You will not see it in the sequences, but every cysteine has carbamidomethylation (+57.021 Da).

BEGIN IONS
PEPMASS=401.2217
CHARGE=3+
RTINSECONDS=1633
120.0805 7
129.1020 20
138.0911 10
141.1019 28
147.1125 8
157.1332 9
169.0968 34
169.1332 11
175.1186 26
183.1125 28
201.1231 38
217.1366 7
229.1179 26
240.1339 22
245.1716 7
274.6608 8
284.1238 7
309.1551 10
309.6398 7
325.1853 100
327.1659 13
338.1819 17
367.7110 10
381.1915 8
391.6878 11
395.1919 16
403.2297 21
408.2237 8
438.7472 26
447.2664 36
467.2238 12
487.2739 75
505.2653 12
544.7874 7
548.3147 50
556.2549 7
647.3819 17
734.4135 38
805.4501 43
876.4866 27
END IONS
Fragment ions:
175.1186 y(1)
447.2664 y(4)
548.3147 y(5)
274.6608 y(5)²⁺
647.3819 y(6)
734.4135 y(7)
367.7110 y(7)²⁺
805.4501 y(8)
403.2297 y(8)²⁺
876.4866 y(9)
438.7472 y(9)²⁺
487.2739 y(10)²⁺
325.1853 y(10)³⁺
544.7874 y(11)²⁺
229.1179 b(2)
505.2653 b(11)-H2O²⁺
201.1231 a(2)
141.1019 int(PA-CO)
169.0968 int(PA)
240.1339 int(PAA)
284.1238 int(DPA)
327.1659 int(PAAS)
Call: LDPAASVTGSKR
Match confidence: 99%
PTMs: none
Chemical formula: C50H88N16O18
Calculated monoisotopic mass: 1200.6463 Da
Mass error: -2.5 ppm
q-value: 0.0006
Protein match: Proliferation marker protein Ki-67 (MKI67, P46013)
Organism: Homo sapiens
Precursor neutral mass: 1200.643 Da

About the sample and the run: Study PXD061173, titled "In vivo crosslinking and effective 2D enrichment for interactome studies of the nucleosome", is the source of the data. Origin (species): Homo sapiens. Experimental condition: strain: K562; material: whole cells; treatment: in vivo crosslinking with DSBSO; dose: 2 mM DSBSO; extract: DBCO bead affinity enrichment of crosslinked peptides, size exclusion fractionation; fraction: SEC fraction 10. Proteins were subjected to digestion with trypsin. Tandem mass spectra were obtained on Orbitrap Eclipse by means of HCD fragmentation.